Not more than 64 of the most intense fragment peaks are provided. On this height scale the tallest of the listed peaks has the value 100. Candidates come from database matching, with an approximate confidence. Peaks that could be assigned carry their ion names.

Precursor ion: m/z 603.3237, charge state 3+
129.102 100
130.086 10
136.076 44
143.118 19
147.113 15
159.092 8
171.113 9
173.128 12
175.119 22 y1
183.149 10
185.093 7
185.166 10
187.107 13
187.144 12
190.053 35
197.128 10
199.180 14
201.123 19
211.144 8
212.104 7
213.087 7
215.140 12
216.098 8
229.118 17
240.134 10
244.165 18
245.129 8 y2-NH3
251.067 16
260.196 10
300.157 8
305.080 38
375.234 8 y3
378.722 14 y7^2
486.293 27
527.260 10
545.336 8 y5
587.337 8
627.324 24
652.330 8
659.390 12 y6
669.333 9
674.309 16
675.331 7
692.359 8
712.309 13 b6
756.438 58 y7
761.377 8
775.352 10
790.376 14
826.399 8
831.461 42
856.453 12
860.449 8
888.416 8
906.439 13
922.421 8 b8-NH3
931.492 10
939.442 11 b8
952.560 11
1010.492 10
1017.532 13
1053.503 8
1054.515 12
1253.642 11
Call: (+42.01)-AEKPEDLNLPNAVISR - 0.90
Modified residues: acetylation on the N-terminus
Formula: C78H130N22O27
Explained intensity: 16%

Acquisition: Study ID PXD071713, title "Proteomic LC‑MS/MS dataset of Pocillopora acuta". The specimen is from Pocillopora acuta. Recorded for this sample: material: whole larvae (pool of 10); time: planula larva. Protease: trypsin. The instrument in this experiment was Q Exactive HF; ions were fragmented by HCD.